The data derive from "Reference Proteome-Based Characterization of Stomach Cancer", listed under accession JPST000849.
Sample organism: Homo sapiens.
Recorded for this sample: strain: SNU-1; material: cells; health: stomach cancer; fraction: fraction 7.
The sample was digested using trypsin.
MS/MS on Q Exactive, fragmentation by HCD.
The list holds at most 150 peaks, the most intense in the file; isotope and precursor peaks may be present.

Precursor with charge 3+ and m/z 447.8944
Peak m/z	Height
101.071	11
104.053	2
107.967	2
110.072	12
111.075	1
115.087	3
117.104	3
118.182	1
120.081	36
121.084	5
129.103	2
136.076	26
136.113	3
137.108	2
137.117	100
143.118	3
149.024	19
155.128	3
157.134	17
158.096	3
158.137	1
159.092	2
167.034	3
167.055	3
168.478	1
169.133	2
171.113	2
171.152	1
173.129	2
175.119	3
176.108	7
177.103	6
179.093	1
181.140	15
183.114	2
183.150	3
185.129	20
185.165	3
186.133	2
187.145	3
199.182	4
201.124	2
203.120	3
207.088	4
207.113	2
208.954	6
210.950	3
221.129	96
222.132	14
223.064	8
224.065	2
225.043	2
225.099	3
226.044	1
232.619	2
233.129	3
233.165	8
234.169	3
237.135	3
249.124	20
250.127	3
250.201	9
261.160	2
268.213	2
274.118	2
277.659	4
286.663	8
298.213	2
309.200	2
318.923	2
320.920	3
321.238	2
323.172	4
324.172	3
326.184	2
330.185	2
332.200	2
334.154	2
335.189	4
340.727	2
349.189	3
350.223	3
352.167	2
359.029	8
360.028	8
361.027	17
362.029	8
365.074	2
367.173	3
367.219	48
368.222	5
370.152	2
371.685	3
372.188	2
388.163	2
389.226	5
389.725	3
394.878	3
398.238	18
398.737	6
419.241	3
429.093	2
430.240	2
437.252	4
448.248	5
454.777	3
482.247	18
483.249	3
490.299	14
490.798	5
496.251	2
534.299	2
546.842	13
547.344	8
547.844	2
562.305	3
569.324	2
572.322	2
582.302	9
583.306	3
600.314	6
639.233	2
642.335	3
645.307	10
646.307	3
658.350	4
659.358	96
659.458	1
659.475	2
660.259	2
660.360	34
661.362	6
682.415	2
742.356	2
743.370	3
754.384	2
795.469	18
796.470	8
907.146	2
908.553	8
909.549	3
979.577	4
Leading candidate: LVHSYPYDWR(+6) (confidence 0.99)
Chemical formula: C58[13C]6H86N16O16 | Precursor error: +0.4 ppm | Matched intensity: 18% | Cleavages seen: 7 of 9 | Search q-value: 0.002 | Protein's organism: Homo sapiens | Stretches of unproven order: L1-H3
Marked peaks: 110.072: Imm-H | 111.075: Imm-H 13C | 136.076: Imm-Y | 159.092: Imm-W | 181.140: y1 | 185.165: a2 | 232.619: y3-H2O 2+ | 349.189: b6 2+ | 350.223: b3 | 367.219: y2 | 368.222: y2 13C | 371.685: y5 2+ | 372.188: y5 2+ 13C | 419.241: b4-H2O | 437.252: b4 | 482.247: y3 | 483.249: y3 13C | 572.322: a5 | 582.302: b5-H2O | 583.306: b5-H2O 13C | 600.314: b5 | 645.307: y4 | 646.307: y4 13C | 742.356: y5